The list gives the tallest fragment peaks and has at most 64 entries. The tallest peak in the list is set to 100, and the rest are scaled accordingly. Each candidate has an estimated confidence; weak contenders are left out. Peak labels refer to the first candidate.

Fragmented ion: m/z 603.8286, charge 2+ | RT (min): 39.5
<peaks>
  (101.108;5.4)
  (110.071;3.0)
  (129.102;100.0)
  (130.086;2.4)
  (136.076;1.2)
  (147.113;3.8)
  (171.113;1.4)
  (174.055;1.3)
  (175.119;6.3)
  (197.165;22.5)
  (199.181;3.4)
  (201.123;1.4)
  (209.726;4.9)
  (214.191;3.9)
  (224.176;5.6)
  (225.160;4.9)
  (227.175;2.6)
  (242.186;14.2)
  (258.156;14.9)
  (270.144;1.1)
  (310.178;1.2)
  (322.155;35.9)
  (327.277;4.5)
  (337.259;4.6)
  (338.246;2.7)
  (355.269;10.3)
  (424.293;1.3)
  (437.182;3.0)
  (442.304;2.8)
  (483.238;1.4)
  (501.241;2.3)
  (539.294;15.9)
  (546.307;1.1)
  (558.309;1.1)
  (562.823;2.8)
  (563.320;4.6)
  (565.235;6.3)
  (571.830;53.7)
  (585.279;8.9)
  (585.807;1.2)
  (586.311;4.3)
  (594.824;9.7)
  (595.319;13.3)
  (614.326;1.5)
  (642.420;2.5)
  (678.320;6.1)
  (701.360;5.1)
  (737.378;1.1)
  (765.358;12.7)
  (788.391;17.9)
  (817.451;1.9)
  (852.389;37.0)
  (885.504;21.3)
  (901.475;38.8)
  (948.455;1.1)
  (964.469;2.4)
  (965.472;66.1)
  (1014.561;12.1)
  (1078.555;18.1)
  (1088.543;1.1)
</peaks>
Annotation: a_1 (101.108), y_1 (175.119), int IL-CO (199.181), int LS (201.123), a_2 (214.191), b_2-H2O (224.176), b_2-NH3 (225.160), int IL (227.175), b_2 (242.186), y_2-CH4SO (258.156), y_2 (322.155), a_3 (327.277), b_3-H2O (337.259), b_3-NH3 (338.246), b_3 (355.269), b_4-H2O (424.293), y_3 (437.182), b_4 (442.304), y_8++ (483.238), y_4-CH4SO (501.241), y_4 (565.235), precursor-CH4SO++ (571.830), precursor-H2O++ (594.824), precursor-NH3++ (595.319), y_5-CH4SO (614.326), b_6 (642.420), y_5 (678.320), y_6-CH4SO (701.360), y_6 (765.358), y_7-CH4SO (788.391), y_7 (852.389), b_8 (885.504), y_8-CH4SO (901.475), y_8-NH3 (948.455), y_8 (965.472), y_9-CH4SO (1014.561), y_9 (1078.555)
Rank 1: KILSSIQDM(ox)R [very high, 99%]
Matched intensity: 71% | Cleavages seen: 9 of 9 | Source protein: Ephrin type-B receptor 3 (EPHB3, P54753) | Location: 978-987 | Residues the ladder does not order: none

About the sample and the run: Organism: Homo sapiens. Experimental condition: material: cultured breast cancer cells. Proteolytic enzyme: trypsin. MS/MS fragmentation: HCD.